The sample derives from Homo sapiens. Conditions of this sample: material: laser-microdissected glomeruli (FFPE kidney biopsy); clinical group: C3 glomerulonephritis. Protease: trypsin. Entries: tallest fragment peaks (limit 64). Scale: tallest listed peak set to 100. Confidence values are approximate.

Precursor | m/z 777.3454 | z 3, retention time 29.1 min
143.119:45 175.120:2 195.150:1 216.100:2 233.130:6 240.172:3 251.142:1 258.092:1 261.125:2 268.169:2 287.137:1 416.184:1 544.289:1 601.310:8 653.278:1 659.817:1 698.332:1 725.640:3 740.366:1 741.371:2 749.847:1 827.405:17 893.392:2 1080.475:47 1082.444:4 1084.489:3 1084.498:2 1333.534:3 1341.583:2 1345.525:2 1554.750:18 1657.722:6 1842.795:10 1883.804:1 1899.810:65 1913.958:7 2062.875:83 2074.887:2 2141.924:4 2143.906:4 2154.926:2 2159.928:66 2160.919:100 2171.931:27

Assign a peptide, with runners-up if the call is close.
(+57.02)-LPYGGQC(+57.02)RPC(+57.02)PC(+57.02)PEGPGSQR
Certainty: probable

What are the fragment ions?
2160.92 y19 isotope, 2062.88 y18, 2159.93 y19, 1899.81 y17, 1080.48 y19++, 143.12 a1, 827.41 y8, 1842.80 y16, 601.31 y6, 1657.72 y14, 233.13 int(PY-CO), 2141.92 y19-H2O, 240.17 a2, 1084.49 y10, 175.12 y1, 268.17 b2, 1341.58 y12, 893.39 y15++, 261.13 int(PY), 216.10 int(SQ), 258.09 int(PC(+57.02)), 1883.80 b16, 544.29 y5

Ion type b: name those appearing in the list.
b2 and b16.

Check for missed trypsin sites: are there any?
None.